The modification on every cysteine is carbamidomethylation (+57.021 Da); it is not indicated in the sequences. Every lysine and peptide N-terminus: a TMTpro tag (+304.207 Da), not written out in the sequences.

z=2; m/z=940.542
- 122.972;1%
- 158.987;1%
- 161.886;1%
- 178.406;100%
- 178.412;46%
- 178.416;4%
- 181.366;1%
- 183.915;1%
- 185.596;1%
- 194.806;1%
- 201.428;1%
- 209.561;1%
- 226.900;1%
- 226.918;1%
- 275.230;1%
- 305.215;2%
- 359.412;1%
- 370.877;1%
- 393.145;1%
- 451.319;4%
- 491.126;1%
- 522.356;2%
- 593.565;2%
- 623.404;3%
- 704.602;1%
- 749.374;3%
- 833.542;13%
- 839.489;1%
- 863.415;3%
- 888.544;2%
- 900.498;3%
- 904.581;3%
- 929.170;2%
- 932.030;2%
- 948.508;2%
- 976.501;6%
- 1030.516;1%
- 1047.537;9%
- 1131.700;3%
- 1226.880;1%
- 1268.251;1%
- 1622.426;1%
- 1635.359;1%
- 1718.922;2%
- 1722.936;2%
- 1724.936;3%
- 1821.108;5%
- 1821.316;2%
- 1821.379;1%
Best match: SNQDNLAPITAK (secure, 99%)
Modified residues: only the fixed ones
Chemical formula: C69[13C]14H140N18[15N]4O26
Calculated mass: 1879.0660 Da
Intensity explained: 22%
Bonds covered: 7 of 11
Protein: Integrin alpha-6 (ITGA6, P23229)
Precursor neutral mass: 1879.069 Da
Peptide ends: one end was not made by the enzyme
Fragment ions:
- tag ion, 305.215
- y(1), 451.319
- y(2), 522.356
- y(3), 623.404
- b(4), 749.374
- y(5), 833.542
- b(5), 863.415
- y(6), 904.581
- p-NH3++, 932.030
- a(6), 948.508
- b(6), 976.501
- b(7)-NH3, 1030.516
- b(7), 1047.537
- y(8), 1131.700

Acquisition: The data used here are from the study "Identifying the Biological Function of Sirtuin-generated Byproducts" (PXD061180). Organism: Homo sapiens. The study asks whether O-acetyl-ADP-ribose, a byproduct of sirtuin deacetylation, and related metabolites bind proteins. HCT116 cell lysates were treated with water or each metabolite, heated over a temperature gradient, and the soluble proteome was quantified in one TMTpro multiplex using a proteome integral solubility (PISA) assay. The runs are basic reversed-phase fractions of that single multiplex. Sample conditions: strain: HCT116; material: cell lysate; extract: soluble fraction after 48-58 °C heat gradient; multiplexed treatments: water control, O-acetyl-ADP-ribose, ADP-ribose, nicotinamide, NAD, AMP (1 mM each). Proteolysis was carried out with trypsin. Instrument: Orbitrap Fusion Lumos, HCD.